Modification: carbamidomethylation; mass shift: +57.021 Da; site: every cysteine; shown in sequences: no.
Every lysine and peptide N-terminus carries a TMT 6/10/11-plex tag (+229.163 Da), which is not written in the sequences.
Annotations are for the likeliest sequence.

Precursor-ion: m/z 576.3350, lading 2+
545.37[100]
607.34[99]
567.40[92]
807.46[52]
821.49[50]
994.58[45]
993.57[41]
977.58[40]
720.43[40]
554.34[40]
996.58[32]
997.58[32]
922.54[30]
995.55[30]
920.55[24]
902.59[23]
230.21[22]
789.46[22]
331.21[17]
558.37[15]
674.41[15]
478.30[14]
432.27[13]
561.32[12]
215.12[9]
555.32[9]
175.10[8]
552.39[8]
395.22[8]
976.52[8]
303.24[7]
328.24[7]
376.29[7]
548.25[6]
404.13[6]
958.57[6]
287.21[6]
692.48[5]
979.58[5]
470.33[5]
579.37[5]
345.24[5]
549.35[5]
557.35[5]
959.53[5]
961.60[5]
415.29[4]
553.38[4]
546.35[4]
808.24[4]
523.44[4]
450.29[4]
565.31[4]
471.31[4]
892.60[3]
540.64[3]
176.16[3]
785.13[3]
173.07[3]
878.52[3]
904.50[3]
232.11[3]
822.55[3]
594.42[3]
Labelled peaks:
- 175.10: y1
- 215.12: y2-NH3
- 232.11: y2
- 303.24: a1
- 328.24: y3-NH3
- 331.21: b1
- 345.24: y3
- 415.29: y4-NH3
- 432.27: y4
- 450.29: a2
- 478.30: b2
- 545.37: y5
- 546.35: y5 isotope
- 567.40: prec-H2O++
- 579.37: a3
- 607.34: b3
- 674.41: y6
- 692.48: a4
- 720.43: b4
- 789.46: b5-H2O
- 807.46: b5
- 821.49: y7
- 822.55: y7 isotope
- 892.60: a6
- 902.59: b6-H2O
- 920.55: b6
- 977.58: b7
Sequence: TFEISIGR
Confidence in the match: very high
Other candidates: n/a
Chemical formula: C49[13C]4H87N12[15N]O15 | Precursor error: +0.5 ppm | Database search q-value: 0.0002 | Source protein: Centrosomal protein POC5 (POC5, Q8NA72) | Position in protein: 220-227 | Protein's organism: Homo sapiens | Measured neutral mass: 1150.655 Da | Residues whose order the peaks leave open: none

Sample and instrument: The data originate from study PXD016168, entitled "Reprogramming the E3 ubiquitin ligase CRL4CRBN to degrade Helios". Origin (species): Homo sapiens. The digest was prepared with trypsin. Acquisition details: instrument Orbitrap Fusion Lumos, fragmentation CID. The fragment scans are low resolution (about ±0.5 m/z).